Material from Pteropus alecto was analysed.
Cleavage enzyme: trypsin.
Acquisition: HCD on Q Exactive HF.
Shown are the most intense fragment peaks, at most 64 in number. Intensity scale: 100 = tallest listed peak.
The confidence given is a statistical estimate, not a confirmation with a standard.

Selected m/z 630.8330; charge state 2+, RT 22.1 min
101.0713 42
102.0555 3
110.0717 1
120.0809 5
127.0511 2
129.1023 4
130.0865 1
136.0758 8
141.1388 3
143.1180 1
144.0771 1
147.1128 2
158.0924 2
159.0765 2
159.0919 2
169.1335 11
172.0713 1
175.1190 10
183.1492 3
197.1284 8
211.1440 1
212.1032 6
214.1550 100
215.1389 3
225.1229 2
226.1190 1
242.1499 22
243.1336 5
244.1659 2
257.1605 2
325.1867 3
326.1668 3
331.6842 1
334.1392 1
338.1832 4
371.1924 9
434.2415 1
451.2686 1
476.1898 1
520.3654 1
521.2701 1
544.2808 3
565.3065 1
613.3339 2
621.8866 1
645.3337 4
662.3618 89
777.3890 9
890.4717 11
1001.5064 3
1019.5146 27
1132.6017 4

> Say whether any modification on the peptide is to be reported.
Yes, it carries carbamidomethylation on the N-terminus.

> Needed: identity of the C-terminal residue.
R, that is, arginine.

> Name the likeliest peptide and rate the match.
* (cam)-ALELDPNLYR	0.85

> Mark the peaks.
214.1550  a2
662.3618  y5
101.0713  a1
1019.5146  y8
242.1499  b2
890.4717  y7
175.1190  y1
371.1924  b3
777.3890  y6
136.0758  imm Y
212.1032  PN internal
243.1336  LE internal
645.3337  y5-NH3
1132.6017  y9
338.1832  y2
325.1867  PNL internal
1001.5064  y8-H2O
215.1389  LE-CO internal
102.0555  imm E
158.0924  y1-NH3
225.1229  LE-H2O internal
331.6842  y5++
565.3065  y4
434.2415  y3-NH3
451.2686  y3

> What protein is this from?
Myosin-10 (PAL_GLEAN10010236, L5JXR9), residues 781 to 790; number of other genes with the same peptide: 2.

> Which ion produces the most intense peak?
m/z: 214.1550 | Ion: a2 | Description: the first 2 residues (AL), charge 1+, minus CO